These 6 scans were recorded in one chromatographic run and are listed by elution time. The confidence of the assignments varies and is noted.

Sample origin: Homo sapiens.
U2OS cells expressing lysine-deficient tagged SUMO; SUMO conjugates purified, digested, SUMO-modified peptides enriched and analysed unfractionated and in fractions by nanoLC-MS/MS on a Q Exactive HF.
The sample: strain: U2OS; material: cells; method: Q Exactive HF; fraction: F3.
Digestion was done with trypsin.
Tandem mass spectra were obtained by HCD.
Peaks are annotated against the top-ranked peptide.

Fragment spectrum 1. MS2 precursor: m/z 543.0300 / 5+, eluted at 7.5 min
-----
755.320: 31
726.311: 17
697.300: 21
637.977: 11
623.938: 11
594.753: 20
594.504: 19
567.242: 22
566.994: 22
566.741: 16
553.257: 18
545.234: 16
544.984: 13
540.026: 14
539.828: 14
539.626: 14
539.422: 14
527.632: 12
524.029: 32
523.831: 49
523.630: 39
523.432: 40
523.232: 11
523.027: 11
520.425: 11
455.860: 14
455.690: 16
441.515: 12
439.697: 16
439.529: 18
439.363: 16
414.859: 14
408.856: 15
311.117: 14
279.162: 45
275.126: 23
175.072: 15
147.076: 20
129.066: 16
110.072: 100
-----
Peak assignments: 110.072 imm. H, 755.320 y23+++, 697.300 y21+++, 147.076 a2, 439.529 y13+++, 726.311 y22+++, 175.072 b2, 539.626 prec-NH3^5 isotope, 539.422 prec-NH3^5, 540.026 prec-NH3^5 3rd isotope, 539.828 prec-NH3^5 2nd isotope, 623.938 y19+++
Ranking:
1. SSSGQSSGYSQHGSGSGHSSGYGQHGSR as its M+1 isotope: low, 45%

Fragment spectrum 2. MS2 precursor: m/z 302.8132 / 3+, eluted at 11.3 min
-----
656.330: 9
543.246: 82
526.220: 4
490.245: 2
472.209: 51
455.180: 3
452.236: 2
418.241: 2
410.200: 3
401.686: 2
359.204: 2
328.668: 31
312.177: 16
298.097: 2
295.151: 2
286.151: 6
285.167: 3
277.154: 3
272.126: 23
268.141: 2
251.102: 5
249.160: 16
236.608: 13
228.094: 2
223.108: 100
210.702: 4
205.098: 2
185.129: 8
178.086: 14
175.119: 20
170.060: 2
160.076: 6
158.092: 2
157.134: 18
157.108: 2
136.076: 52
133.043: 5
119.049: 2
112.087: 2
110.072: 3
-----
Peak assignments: 223.108 a2, 543.246 y4, 136.076 imm. Y, 472.209 y3, 328.668 y5++, 272.126 y4++, 175.119 y1, 157.134 int LA-CO, 249.160 int YL-CO, 312.177 y2, 236.608 y3++, 656.330 y5, 185.129 int LA, 133.043 imm. C(cam), 251.102 b2, 526.220 y4-NH3, 110.072 imm. H, 455.180 y3-NH3, 410.200 y6++, 277.154 int YL, 228.094 y3-NH3++, 112.087 imm. R-NH3, 298.097 int C(cam)H, 295.151 y2-NH3, 401.686 y6-NH3++, 157.108 y1-H2O, 158.092 y1-NH3
Ranking:
1. SYLAC(cam)HR: high, 99%

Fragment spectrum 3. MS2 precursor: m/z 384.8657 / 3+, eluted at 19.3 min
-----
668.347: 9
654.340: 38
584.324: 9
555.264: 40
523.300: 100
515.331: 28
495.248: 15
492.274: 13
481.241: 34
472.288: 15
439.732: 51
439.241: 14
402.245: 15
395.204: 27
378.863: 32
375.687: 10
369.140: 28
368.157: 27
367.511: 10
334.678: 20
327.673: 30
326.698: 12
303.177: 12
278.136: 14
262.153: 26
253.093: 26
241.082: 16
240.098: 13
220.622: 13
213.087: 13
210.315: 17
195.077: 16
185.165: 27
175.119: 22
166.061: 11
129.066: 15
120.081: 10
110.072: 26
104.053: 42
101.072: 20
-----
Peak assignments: 523.300 y4, 439.732 y7-NH3++, 104.053 imm. M, 654.340 y5, 481.241 b4-H2O, 378.863 prec-H2O+++, 327.673 y5++, 369.140 b3-NH3, 368.157 b3-H2O, 262.153 y4++, 101.072 a1, 241.082 b2-NH3, 240.098 b2-H2O
Ranking:
1. QEQLMGYRK: fairly high, 90%

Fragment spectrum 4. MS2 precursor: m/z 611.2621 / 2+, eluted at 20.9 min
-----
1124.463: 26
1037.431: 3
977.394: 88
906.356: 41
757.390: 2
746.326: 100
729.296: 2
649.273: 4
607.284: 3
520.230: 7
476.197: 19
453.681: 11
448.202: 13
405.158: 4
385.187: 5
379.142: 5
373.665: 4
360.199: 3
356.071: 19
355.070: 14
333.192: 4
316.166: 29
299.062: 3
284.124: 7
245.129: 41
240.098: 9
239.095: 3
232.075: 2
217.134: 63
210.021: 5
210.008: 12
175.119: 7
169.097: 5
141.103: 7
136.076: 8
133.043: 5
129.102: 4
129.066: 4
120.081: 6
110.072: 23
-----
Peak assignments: 746.326 y6, 977.394 y8, 217.134 a2, 245.129 b2, 906.356 y7, 316.166 b3, 1124.463 y9, 476.197 b4, 448.202 a4, 453.681 y7++, 175.119 y1, 520.230 y4, 120.081 imm. F, 133.043 imm. C(cam), 379.142 int FAC(cam), 373.665 y6++, 649.273 y5, 360.199 y3, 232.075 int AC(cam), 729.296 y6-NH3
Ranking:
1. PFAC(cam)PEC(cam)GQR: high, 99%

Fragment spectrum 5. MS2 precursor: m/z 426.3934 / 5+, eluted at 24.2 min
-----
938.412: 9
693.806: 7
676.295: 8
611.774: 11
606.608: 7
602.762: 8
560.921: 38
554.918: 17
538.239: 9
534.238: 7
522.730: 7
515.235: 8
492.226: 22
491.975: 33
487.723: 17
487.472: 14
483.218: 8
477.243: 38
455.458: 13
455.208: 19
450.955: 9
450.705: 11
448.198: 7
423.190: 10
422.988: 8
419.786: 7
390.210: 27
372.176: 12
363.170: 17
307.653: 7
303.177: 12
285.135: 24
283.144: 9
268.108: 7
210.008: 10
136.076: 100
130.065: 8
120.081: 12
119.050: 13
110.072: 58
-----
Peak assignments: 136.076 imm. Y, 110.072 imm. H, 560.921 y14+++, 477.243 y5, 390.210 y4, 285.135 int FH, 363.170 y7-H2O++, 120.081 imm. F, 372.176 y7++, 303.177 y3, 423.190 prec-NH3^5 isotope, 283.144 a2, 422.988 prec-NH3^5, 515.235 y13+++, 522.730 y9++, 606.608 y15+++, 534.238 b8-NH3++, 307.653 y6++, 448.198 b3
Ranking:
1. YFHHDRLDWDEHSSAGR: high, 99%

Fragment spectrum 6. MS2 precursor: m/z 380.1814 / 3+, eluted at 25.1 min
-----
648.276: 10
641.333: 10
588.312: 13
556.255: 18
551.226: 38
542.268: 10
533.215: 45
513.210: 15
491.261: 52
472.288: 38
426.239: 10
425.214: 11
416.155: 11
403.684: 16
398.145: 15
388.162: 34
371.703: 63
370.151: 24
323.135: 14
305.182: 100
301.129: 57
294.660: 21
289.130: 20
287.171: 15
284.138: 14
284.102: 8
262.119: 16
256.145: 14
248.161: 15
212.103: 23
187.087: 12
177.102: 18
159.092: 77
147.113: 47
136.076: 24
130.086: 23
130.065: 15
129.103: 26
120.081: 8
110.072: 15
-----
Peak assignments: 305.182 y3, 159.092 imm. W, 301.129 b2, 491.261 y4, 147.113 y1, 533.215 b4-H2O, 551.226 b4, 388.162 b3, 129.103 y1-H2O, 370.151 b3-H2O, 136.076 imm. Y, 130.086 y1-NH3, 294.660 y5++, 287.171 y3-H2O, 110.072 imm. H, 248.161 y2, 284.138 int PW, 256.145 int PW-CO, 588.312 y5, 648.276 b5
Ranking:
1. YHSYPWGTK: high, 99%